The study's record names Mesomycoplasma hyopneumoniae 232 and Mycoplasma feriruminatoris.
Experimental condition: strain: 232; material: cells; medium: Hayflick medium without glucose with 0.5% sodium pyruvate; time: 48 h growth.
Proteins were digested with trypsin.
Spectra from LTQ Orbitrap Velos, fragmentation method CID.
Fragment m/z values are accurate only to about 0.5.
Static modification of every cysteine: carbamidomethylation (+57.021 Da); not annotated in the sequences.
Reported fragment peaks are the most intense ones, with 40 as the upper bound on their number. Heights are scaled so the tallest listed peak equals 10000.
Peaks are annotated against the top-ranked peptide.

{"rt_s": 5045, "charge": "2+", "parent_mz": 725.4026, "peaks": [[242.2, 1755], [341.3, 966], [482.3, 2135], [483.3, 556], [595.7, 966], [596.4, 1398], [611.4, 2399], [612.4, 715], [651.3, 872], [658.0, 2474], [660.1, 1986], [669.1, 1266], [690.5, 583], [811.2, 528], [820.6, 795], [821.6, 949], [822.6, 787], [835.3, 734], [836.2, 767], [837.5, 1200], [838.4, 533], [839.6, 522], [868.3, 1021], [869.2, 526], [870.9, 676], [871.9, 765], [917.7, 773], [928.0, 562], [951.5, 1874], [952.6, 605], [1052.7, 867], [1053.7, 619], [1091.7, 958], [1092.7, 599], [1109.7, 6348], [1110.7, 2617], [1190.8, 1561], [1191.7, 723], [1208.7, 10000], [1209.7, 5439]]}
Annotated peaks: 611.4 y5+ | 837.5 y7+ | 951.5 y8+ | 1052.7 y9+ | 1109.7 y10+ | 1208.7 y11+ | 669.1 y12++ | 242.2 b2+ | 341.3 b3+ | 839.6 b8+ | 820.6 y7-NH3+ | 1091.7 y10-H2O+ | 1190.8 y11-H2O+ | 660.1 y12-H2O++ | 596.4 b6-NH3+ | 821.6 b8-H2O+ | 482.3 y4+ or b5-NH3+ | 612.4 y5+ M+1 | 838.4 y7+ M+1 | 952.6 y8+ M+1 | 1053.7 y9+ M+1 | 1110.7 y10+ M+1 | 1209.7 y11+ M+1
ID: IQVGTNIIETFSK, probability 0.99
Modified residues: none
Chemical formula: C65H108N16O21
Calculated monoisotopic mass: 1448.7875 Da
Mass error: +2.2 ppm
Matched intensity: 77%
Bond coverage: 7 of 12
From protein: ABC3 transporter permease C-terminal domain-containing protein (mhp452, Q600K3)
Species: Mesomycoplasma hyopneumoniae
Observed mass: 1448.791 Da
Order not fixed by the main ion series: E9-K13